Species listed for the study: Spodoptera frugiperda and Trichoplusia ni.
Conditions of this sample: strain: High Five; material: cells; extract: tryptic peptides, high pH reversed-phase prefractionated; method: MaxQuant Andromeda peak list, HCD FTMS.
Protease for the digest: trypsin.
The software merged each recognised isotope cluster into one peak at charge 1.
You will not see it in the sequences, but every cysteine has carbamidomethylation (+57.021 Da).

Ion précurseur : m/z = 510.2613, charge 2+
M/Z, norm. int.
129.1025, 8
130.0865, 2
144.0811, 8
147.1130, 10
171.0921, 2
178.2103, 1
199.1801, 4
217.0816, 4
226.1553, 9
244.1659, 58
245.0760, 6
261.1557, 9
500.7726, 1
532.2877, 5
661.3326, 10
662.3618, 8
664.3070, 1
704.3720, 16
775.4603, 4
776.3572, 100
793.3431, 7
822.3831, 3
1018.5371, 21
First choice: DEIFRDPK [0.99]
Modifications: none | Calculated monoisotopic mass: 1018.5084 Da | Cleavages seen: 5 of 7 | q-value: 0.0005 | Stretches of unproven order: D1-E2, F4-R5
Explained peaks:
147.1130 y1
244.1659 y2
662.3618 y5
245.0760 b2
661.3326 b5
776.3572 b6
129.1025 y1-18
130.0865 y1-17
226.1553 y2-18
217.0816 a2
532.2877 internal-IFRD